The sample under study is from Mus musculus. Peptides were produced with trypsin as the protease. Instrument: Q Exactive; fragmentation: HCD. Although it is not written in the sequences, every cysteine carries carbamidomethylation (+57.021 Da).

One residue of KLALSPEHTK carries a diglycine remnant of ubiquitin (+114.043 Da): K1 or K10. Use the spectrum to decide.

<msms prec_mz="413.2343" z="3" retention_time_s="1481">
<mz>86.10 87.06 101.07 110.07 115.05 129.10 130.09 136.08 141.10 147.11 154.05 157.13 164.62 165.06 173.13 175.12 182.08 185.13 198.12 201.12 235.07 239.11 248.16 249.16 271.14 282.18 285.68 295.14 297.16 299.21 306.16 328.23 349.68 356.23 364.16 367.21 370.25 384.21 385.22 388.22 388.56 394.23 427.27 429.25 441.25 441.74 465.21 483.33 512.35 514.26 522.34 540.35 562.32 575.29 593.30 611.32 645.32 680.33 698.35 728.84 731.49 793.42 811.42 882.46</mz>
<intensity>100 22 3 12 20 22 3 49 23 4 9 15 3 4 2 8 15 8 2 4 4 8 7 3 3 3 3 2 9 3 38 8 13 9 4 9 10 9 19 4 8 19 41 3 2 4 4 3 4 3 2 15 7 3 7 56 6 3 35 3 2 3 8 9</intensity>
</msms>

Assigned site K1: K(+114.04)LALSPEHTK. The signal assigned to y5++ at 306.16, b3 at 427.27 and y5 at 611.32 is compatible with K1 and not with K10.

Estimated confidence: very strong, 99%
What each peak is: 147.11 = y1, 248.16 = y2, 385.22 = y3, 514.26 = y4, 611.32 = y5, 306.16 = y5++, 698.35 = y6, 349.68 = y6++, 811.42 = y7, 882.46 = y8, 441.74 = y8++, 356.23 = b2, 427.27 = b3, 540.35 = b4, 129.10 = y1-H2O, 130.09 = y1-NH3, 367.21 = y3-H2O, 593.30 = y5-H2O, 297.16 = y5-H2O++, 680.33 = y6-H2O, 793.42 = y7-H2O, 522.34 = b4-H2O, 328.23 = a2, 512.35 = a4, 157.13 = int(LA-CO), 173.13 = int(LS-CO), 185.13 = int(LA), 201.12 = int(LS), 239.11 = int(HT), 364.16 = int(PEH), 465.21 = int(PEHT), 86.10 = Imm-L/I, 110.07 = Imm-H